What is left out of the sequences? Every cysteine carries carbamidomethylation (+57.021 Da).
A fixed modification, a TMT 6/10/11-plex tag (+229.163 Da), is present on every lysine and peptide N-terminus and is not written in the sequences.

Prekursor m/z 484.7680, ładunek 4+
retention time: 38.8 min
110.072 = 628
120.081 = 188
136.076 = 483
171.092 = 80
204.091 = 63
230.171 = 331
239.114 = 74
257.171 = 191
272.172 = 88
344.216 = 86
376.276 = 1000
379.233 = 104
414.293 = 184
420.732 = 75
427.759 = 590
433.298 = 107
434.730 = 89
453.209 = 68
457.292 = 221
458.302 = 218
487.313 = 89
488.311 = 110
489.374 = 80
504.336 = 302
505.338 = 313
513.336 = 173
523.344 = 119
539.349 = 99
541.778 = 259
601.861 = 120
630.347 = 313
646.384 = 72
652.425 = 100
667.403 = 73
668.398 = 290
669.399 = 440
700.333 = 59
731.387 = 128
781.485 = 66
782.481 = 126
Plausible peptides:
1. WVDTHVDPPFHK [0.99]
Elemental formula: C86[13C]8H136N20[15N]2O22 | Precursor mass error: +1.0 ppm | Share of listed intensity explained: 50% | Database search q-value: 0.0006 | Protein: Magnesium-dependent phosphatase 1 (Mdp1, D4A4U3) | Measured neutral mass: 1935.043 Da | Specificity: one end was not made by the enzyme | Order not shown by the fragments: W1-D3, V6-D7, P9-F10
Interpreted peaks:
110.072 imm H
120.081 imm F
230.171 tag ion
239.114 internal TH
257.171 y2(2+)
376.276 y1
379.233 y4(2+)
427.759 y5(2+)
434.730 b5(2+)
453.209 internal VDTH
513.336 y2
541.778 b7(2+)
630.347 b3
731.387 b4

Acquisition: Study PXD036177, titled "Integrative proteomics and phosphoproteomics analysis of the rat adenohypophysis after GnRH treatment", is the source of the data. Sample origin: Rattus norvegicus. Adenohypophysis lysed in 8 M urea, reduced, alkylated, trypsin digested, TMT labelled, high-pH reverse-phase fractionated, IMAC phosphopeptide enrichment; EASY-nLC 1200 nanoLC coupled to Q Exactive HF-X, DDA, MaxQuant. Sample details: material: adenohypophysis; multiplexed conditions: negative control and GnRH (gonadorelin) treated. For digestion, trypsin was used. Spectra were acquired by HCD fragmentation.